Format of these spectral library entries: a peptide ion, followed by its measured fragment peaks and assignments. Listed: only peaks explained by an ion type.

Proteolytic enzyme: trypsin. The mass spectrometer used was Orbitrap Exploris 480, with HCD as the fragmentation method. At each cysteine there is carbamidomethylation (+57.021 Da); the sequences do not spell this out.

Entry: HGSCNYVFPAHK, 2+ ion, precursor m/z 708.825
110.071: 100% (imm. H)
120.081: 5% (imm. F)
129.102: 6% (y1-H2O)
147.113: 5% (y1)
195.087: 31% (b2)
266.161: 12% (y2-H2O)
282.120: 4% (b3)
284.171: 24% (y2)
306.156: 8% (int. PAH)
355.208: 4% (y3)
452.260: 34% (y4)
556.192: 5% (b5)
599.329: 11% (y5)
635.773: 7% (b11++)
691.262: 4% (a6)
698.398: 4% (y6)
699.820: 14% (p-H2O++)
719.256: 10% (b6)
790.329: 5% (a7)
818.323: 21% (b7)
937.399: 8% (a8)
947.380: 5% (b8-H2O)
965.390: 27% (b8)
975.501: 4% (y8)
1062.443: 4% (b9)
1105.491: 5% (a10)
1133.481: 23% (b10)
1222.572: 9% (y10)
1279.587: 18% (y11)
Estimated confidence: 0.99

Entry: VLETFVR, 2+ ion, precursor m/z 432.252
120.081: 6% (imm. F)
158.092: 2% (y1-NH3)
175.119: 17% (y1)
185.164: 69% (a2)
213.086: 2% (int. ET-H2O)
213.159: 20% (b2)
215.139: 5% (int. LE-CO)
219.149: 2% (int. FV-CO)
231.098: 1% (int. ET)
243.134: 4% (int. LE)
247.144: 2% (int. FV)
249.123: 2% (int. TF)
257.160: 7% (y2-NH3)
274.187: 4% (y2)
342.200: 1% (b3)
360.154: 4% (int. ETF-H2O)
373.712: 1% (y6-H2O++)
378.165: 3% (int. ETF)
404.228: 3% (y3-NH3)
421.255: 6% (y3)
477.234: 1% (int. ETFV)
505.276: 2% (y4-NH3)
522.302: 35% (y4)
633.335: 15% (y5-H2O)
651.345: 100% (y5)
746.417: 3% (y6-H2O)
764.429: 38% (y6)
Estimated confidence: 0.99

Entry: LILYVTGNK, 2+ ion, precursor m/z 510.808
129.102: 16% (y1-H2O)
130.086: 4% (y1-NH3)
136.076: 13% (imm. Y)
147.113: 4% (y1)
199.180: 100% (a2)
227.175: 42% (b2)
249.160: 10% (int. LY-CO)
261.156: 7% (y2)
277.155: 14% (int. LY)
318.177: 14% (y3)
340.260: 5% (b3)
402.196: 5% (y4-NH3)
419.224: 29% (y4)
500.285: 3% (y5-H2O)
518.292: 28% (y5)
681.356: 34% (y6)
794.438: 56% (y7)
907.522: 8% (y8)
Estimated confidence: 0.99